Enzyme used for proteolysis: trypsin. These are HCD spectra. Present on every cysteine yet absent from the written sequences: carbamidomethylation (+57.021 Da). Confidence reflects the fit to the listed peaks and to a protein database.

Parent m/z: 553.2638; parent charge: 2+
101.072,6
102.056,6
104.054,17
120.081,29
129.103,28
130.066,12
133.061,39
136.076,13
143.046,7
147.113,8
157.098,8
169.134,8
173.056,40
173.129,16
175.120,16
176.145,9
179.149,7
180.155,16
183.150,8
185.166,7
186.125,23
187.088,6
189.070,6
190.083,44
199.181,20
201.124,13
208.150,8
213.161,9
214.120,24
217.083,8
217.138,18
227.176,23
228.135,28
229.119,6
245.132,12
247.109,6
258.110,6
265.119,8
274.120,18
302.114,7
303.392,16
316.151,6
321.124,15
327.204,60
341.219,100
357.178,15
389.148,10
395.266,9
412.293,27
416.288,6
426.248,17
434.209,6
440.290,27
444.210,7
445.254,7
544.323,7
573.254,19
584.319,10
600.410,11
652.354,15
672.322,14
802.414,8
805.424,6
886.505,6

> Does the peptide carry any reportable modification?
Nope.

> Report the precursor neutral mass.
Multiplying (m/z − 1.00728) by 2 gives a neutral mass of 1104.513 Da.

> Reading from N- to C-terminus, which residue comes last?
Asparagine, N.

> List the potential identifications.
TDVQEVIMGN (99%)

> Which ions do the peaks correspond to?
190.08 = y(2); 173.06 = y(2)-NH3; 133.06 = y(1); 573.25 = b(5); 104.05 = immonium M; 357.18 = internal VQE; 321.12 = y(3); 672.32 = b(6); 217.08 = b(2); 444.21 = b(4); 316.15 = b(3); 102.06 = immonium E; 434.21 = y(4); 101.07 = immonium Q

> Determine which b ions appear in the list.
b2, b3, b4, b5 and b6.

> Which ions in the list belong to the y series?
y1, y2, y3 and y4.

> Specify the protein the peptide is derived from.
Acetyl-CoA acetyltransferase 1, isoform A (Acat1, Q9W3N9), residues 67 to 76.